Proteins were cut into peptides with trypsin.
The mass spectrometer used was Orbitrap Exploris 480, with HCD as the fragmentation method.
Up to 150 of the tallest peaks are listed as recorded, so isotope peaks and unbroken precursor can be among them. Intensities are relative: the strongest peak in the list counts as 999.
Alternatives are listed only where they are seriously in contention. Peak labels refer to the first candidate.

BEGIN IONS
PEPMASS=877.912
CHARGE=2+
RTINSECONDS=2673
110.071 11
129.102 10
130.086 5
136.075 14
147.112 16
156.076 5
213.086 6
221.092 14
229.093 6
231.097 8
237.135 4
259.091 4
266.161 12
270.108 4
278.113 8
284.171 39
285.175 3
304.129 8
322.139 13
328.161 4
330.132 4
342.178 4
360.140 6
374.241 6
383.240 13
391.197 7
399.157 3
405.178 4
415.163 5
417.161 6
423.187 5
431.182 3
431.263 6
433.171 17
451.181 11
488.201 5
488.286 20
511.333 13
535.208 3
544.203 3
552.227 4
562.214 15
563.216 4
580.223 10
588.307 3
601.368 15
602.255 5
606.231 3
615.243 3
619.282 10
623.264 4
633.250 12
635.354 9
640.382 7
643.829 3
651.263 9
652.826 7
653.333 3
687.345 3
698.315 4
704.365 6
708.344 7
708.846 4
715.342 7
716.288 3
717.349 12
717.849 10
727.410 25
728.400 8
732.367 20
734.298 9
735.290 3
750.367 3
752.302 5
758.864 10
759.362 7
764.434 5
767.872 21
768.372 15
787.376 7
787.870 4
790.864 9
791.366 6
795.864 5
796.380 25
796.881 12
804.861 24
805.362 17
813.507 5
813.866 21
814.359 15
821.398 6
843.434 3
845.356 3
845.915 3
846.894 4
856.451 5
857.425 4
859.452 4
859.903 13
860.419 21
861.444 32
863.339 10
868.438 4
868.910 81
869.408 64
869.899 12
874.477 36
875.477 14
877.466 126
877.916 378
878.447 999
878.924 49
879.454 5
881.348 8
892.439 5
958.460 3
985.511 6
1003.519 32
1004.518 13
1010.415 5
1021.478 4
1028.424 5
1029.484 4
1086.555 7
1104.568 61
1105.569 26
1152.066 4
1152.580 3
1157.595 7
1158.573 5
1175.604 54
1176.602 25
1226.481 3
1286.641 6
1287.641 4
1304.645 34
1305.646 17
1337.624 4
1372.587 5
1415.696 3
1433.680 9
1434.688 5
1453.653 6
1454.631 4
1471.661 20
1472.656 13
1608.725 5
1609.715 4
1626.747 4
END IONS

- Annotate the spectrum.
  147.11: y1 +K; 284.17: y2 +H; 383.24: y3 +V; 511.33: y4 +K; 640.38: y5 +E; 727.41: y6 +S; 874.48: y7 +F; 1003.52: y8 +E; 1104.57: y9 +T; 1175.60: y10 +A; 588.31: y10²⁺; 1304.65: y11 +E; 652.83: y11²⁺; 1433.68: y12 +E; 717.35: y12²⁺; 767.87: y13²⁺ +T; 796.38: y14²⁺ +G; 221.09: b2 +YG; 322.14: b3 +T; 451.18: b4 +E; 580.22: b5 +E; 651.26: b6 +A; 752.30: b7 +T; 881.35: b8 +E; 1028.42: b9 +F; 1372.59: b12 +SEK; 1471.66: b13 +V; 1608.73: b14 +H; 804.86: b14²⁺; 129.10: y1-H2O; 130.09: y1-NH3; 266.16: y2-H2O; 985.51: y8-H2O; 1086.56: y9-H2O; 1157.60: y10-H2O; 1158.57: y10-NH3; 1286.64: y11-H2O; 708.34: y12-H2O²⁺; 758.86: y13-H2O²⁺; 787.38: y14-H2O²⁺; 304.13: b3-H2O; 433.17: b4-H2O; 562.21: b5-H2O; 633.25: b6-H2O; 734.30: b7-H2O; 863.34: b8-H2O; 1010.42: b9-H2O; 1226.48: b11-H2O; 1453.65: b13-H2O; 1454.63: b13-NH3; 423.19: a4; 552.23: a5; 623.26: a6; 868.91: prec-H2O²⁺; 877.92: prec²⁺; 213.09: int. TE-H2O; 231.10: int. TE; 237.14: int. VH; 259.09: int. EE; 360.14: int. TEE; 417.16: int. GTEE; 110.07: imm(H); 136.08: imm(Y); 285.18: y2 iso1; 563.22: b5-H2O iso1; 653.33: y11²⁺ iso1; 708.85: y12-H2O²⁺ iso1; 717.85: y12²⁺ iso1; 759.36: y13-H2O²⁺ iso1; 768.37: y13²⁺ iso1; 796.88: y14²⁺ iso1; 805.36: b14²⁺ iso1; 869.41: prec-H2O²⁺ iso1; 875.48: y7 iso1; 1004.52: y8 iso1; 1105.57: y9 iso1; 1176.60: y10 iso1; 1287.64: y11-H2O iso1; 1305.65: y11 iso1; 1434.69: y12 iso1; 1472.66: b13 iso1; 1609.72: b14 iso1

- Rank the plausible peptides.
  YGTEEATEFSEKVHK [near certain]